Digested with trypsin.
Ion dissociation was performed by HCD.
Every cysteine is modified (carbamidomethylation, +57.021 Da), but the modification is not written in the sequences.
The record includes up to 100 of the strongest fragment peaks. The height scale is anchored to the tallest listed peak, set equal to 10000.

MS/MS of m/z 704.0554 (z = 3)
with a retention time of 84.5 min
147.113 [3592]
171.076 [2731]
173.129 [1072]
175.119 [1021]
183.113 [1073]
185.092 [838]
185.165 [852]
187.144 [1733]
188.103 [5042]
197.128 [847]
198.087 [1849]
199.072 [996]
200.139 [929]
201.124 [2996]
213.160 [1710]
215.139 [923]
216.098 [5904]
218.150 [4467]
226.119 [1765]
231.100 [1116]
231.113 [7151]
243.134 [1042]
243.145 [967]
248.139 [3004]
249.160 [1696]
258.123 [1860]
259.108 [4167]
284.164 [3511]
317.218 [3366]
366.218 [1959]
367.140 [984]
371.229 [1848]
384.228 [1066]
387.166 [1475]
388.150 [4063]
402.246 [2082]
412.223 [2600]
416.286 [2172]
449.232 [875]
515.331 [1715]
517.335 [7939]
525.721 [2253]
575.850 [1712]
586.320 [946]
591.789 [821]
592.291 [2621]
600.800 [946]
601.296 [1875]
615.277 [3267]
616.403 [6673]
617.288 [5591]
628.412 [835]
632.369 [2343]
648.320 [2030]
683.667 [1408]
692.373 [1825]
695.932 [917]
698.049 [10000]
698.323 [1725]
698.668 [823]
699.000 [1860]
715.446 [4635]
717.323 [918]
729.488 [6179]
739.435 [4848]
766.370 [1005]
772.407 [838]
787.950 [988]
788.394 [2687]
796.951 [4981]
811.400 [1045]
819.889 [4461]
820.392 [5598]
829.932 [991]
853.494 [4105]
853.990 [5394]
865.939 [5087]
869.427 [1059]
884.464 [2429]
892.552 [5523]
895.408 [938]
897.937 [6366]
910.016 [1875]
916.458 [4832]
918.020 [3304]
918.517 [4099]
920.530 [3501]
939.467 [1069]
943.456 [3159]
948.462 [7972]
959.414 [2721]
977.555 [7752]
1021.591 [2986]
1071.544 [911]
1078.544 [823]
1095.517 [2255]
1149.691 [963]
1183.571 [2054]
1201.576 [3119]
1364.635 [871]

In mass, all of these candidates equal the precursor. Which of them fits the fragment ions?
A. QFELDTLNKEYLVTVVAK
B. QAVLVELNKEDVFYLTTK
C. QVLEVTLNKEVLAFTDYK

Answer: A
Matched b and y ions stand at 15 for A, 1 for B and 1 for C.

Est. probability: 99%
Fragment ions: 147.113 y1, 185.165 internal-LV-CO, 187.144 internal-TL-CO, 197.128 internal-TL-H2O, 200.139 y2-H2O, 201.124 y2-NH3, 213.160 internal-LV, 215.139 internal-TL, 218.150 y2, 243.134 internal-EL, 243.145 internal-NK, 248.139 a2, 258.123 b2-H2O, 259.108 b2-NH3, 317.218 y3, 371.229 internal-TVVA, 387.166 b3-H2O, 388.150 b3-NH3, 416.286 y4, 517.335 y5, 600.800 b10-H2O++, 601.296 b10-NH3++, 615.277 b5-H2O, 616.403 y6, 632.369 y11++, 698.049 precursor-H2O+++, 729.488 y7, 739.435 y13++, 787.950 y14-H2O++, 796.951 y14++, 853.494 y15++, 853.990 y15++ iso1, 892.552 y8, 918.020 y16++, 918.517 y16++ iso1, 943.456 b8-H2O, 1021.591 y9, 1071.544 b9-H2O, 1149.691 y10, 1201.576 b10-NH3, 1364.635 b11-NH3